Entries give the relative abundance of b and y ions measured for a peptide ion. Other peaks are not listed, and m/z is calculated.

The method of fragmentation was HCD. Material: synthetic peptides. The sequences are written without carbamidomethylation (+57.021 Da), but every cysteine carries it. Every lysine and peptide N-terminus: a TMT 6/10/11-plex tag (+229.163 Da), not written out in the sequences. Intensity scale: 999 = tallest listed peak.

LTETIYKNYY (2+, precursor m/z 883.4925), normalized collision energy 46
182.0812 10 y1+
343.2543 779 b1+
345.1445 20 y2+
444.3019 430 b2+
573.3445 999 b3+
654.4024 20 b7++
674.3922 949 b4+
711.4238 20 b8++
787.4763 240 b5+
816.4453 100 y4+
950.5396 90 b6+
979.5087 60 y5+

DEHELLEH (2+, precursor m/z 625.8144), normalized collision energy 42
156.0768 999 y1+
285.1194 110 y2+
345.1971 190 b1+
370.6743 719 b4++
398.2034 40 y3+
427.2163 220 b5++
474.2397 350 b2+
483.7583 20 b6++
511.2875 30 y4+
611.2986 420 b3+
740.3412 659 b4+
853.4253 300 b5+
966.5094 90 b6+
1095.5520 50 b7+

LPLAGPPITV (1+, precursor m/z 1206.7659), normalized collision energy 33
219.1339 20 y2+
343.2543 999 b1+
429.2708 90 y4+
440.3070 150 b2+
526.3235 969 y5+
553.3911 480 b3+
583.3450 100 y6+
624.4282 689 b4+
654.3821 30 y7+
681.4497 639 b5+
778.5024 80 b6+
864.5189 310 y9+
988.6393 90 b8+
1089.6869 60 b9+